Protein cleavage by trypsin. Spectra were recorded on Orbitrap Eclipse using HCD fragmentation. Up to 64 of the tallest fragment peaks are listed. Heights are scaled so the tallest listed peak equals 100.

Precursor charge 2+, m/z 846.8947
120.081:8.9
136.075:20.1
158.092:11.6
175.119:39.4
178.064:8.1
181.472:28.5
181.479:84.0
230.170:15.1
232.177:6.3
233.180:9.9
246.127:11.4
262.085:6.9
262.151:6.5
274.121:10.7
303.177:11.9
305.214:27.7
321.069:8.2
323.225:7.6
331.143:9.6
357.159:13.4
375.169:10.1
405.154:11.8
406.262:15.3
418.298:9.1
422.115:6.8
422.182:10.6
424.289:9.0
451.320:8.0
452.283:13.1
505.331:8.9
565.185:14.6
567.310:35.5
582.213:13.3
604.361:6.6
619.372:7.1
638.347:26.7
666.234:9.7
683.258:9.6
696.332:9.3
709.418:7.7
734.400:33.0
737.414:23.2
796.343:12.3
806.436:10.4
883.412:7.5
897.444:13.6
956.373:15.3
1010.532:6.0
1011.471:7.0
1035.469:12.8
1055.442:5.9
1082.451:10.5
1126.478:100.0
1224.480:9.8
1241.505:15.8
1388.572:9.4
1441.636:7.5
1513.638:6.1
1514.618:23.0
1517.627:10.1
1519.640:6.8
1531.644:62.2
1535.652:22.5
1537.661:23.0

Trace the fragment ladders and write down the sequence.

A neutral mass of 1691.775 Da follows from the precursor at m/z 846.8947 with charge 2+.

Take water plus a proton (19.018) as the start and read the y series from the C-terminus:
y1 175.119: +156.101 = R
y2 262.151: +87.032 = S
y3 422.182: +160.031 = C(+57.02)
y4 582.213: +160.031 = C(+57.02)
y5 683.258: +101.045 = T
y6 796.343: +113.085 = L/I
y7 956.373: +160.030 = C(+57.02)
y8 1055.442: +99.069 = V
y9 1126.478: +71.036 = A
y10 1241.505: +115.027 = D
From the last y ion up to MH+: 451.28 = F with the terminal +304.21

Beginning at a proton (1.007), read the b ions from the N-terminus:
b1 452.283: +451.276 = F with the terminal +304.21
b2 567.310: +115.027 = D
b3 638.347: +71.037 = A
b4 737.414: +99.067 = V
b5 897.444: +160.030 = C(+57.02)
b6 1010.532: +113.088 = L/I

So the match is (+304.21)-FDAVC(+57.02)LTC(+57.02)C(+57.02)SR, and its mass works out to 1691.775 Da. These steps cannot tell L from I.

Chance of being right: 0.99
Peaks accounted for: immonium F 120.081, y1-NH3 158.092, y1 175.119, int(C(+57.02)L-CO) 246.127, int(TC(+57.02)) 262.085, y2 262.151, int(C(+57.02)L) 274.121, intact tag 305.214, int(C(+57.02)C(+57.02)) 321.069, int(AVC(+57.02)) 331.143, int(C(+57.02)LT-H2O) 357.159, int(C(+57.02)LT) 375.169, y3-NH3 405.154, int(TC(+57.02)C(+57.02)) 422.115, y3 422.182, a1 424.289, b1 452.283, y4-NH3 565.185, b2 567.310, y4 582.213, b3 638.347, y5-NH3 666.234, y5 683.258, a4 709.418, b4 737.414, y6 796.343, b5 897.444, y7 956.373, b6 1010.532, y8 1055.442, y9 1126.478, y10-NH3 1224.480, y10 1241.505